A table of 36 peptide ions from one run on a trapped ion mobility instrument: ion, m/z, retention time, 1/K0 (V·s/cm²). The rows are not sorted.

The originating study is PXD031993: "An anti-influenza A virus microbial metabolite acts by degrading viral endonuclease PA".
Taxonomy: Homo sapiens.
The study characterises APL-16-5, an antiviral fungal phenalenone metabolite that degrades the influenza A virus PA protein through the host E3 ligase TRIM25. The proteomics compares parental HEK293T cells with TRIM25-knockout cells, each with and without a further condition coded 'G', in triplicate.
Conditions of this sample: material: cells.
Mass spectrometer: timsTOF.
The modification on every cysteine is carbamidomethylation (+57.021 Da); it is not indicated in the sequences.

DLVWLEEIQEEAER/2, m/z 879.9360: 84.6 min, 1/K0 1.122
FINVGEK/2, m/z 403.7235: 21.6 min, 1/K0 0.772
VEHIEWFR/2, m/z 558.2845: 41.1 min, 1/K0 0.910
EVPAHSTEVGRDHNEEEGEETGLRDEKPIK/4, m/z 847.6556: 14.6 min, 1/K0 1.042
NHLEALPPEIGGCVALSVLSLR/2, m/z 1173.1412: 82.3 min, 1/K0 1.308
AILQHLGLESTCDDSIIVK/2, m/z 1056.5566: 59.1 min, 1/K0 1.231
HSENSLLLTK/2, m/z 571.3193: 21.3 min, 1/K0 0.904
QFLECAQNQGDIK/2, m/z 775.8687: 30.2 min, 1/K0 1.052
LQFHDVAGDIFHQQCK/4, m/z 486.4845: 48.7 min, 1/K0 0.839
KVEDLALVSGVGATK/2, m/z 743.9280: 39.6 min, 1/K0 1.033
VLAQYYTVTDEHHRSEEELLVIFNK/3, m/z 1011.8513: 63.1 min, 1/K0 1.126
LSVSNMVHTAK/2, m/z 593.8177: 24.7 min, 1/K0 0.987
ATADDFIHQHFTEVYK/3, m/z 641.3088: 48.8 min, 1/K0 0.900
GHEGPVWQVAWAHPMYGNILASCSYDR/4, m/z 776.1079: 72.2 min, 1/K0 1.013
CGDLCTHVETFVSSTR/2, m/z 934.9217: 44.7 min, 1/K0 1.162
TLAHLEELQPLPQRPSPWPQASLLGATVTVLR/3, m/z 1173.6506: 80.6 min, 1/K0 1.231
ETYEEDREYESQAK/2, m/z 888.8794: 10.9 min, 1/K0 1.087
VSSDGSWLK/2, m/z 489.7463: 28.6 min, 1/K0 0.818
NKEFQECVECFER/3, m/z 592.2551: 34.4 min, 1/K0 0.830
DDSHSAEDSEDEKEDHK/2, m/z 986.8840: 6.2 min, 1/K0 1.100
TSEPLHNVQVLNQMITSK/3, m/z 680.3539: 55.9 min, 1/K0 0.848
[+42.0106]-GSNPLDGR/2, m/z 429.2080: 8.0 min, 1/K0 0.762
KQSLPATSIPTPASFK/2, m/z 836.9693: 46.0 min, 1/K0 1.097
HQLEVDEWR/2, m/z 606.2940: 28.5 min, 1/K0 0.918
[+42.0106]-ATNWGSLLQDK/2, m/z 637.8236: 72.0 min, 1/K0 0.962
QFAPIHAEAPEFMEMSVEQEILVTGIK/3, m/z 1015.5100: 84.1 min, 1/K0 1.118
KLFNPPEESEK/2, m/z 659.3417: 20.8 min, 1/K0 0.970
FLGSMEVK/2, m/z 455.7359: 34.6 min, 1/K0 0.796
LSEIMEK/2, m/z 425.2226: 18.5 min, 1/K0 0.786
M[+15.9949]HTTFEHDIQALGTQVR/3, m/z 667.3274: 39.8 min, 1/K0 0.884
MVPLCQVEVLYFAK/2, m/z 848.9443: 80.7 min, 1/K0 1.124
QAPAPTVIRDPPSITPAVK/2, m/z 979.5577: 44.4 min, 1/K0 1.174
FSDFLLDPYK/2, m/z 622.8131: 69.1 min, 1/K0 0.936
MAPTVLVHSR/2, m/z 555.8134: 22.9 min, 1/K0 0.923
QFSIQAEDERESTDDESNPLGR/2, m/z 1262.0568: 39.0 min, 1/K0 1.271
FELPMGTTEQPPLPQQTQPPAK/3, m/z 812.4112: 62.2 min, 1/K0 0.945